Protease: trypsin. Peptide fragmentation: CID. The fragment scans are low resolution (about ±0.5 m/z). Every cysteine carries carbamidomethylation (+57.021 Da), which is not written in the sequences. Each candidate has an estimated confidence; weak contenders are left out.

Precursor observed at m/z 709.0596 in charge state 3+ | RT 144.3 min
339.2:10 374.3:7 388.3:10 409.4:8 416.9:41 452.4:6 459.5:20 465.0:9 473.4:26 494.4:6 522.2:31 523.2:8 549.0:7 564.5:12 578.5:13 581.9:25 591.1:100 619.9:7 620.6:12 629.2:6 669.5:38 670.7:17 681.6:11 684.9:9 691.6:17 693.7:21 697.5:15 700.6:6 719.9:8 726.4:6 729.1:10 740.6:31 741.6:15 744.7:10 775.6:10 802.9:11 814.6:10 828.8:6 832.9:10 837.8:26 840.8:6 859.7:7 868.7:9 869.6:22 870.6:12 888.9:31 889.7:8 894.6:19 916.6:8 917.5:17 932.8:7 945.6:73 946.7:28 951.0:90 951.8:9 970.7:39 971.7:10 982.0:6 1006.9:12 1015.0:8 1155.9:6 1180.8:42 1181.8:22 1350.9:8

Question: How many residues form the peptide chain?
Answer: The peptide has 18 residues.

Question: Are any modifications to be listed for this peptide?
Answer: Nope.

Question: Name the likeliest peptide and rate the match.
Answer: PQIIWHGLPLTEAFLFSR
Confidence: confident

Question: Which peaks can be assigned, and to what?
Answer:
b3	339.2
b6(2+)	388.3
y3	409.4
b7(2+)	416.9
b4	452.4
b8(2+)	473.4
b9(2+)	522.2
b10(2+)	578.5
y10-H2O(2+)	581.9
y10(2+)	591.1
b11-H2O(2+)	619.9
b11(2+)	629.2
y5	669.5
y5 M+1	670.7
b12(2+)	693.7
b13(2+)	729.1
y6	740.6
y6 M+1	741.6
y13(2+)	744.7
b6	775.6
b14(2+)	802.9
b7-H2O	814.6
y14-H2O(2+)	828.8
y14(2+)	837.8
y7	869.6
y7 M+1	870.6
b16(2+)	932.8
b8	945.6
b8 M+1	946.7
y16(2+)	951.0
y8	970.7
y8 M+1	971.7
y17(2+)	1015.0
b10	1155.9
y10	1180.8
y10 M+1	1181.8
y12	1350.9

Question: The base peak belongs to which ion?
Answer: Ion: y10(2+). m/z: 591.1. Corresponds to the last 10 residues (PLTEAFLFSR), charge 2+.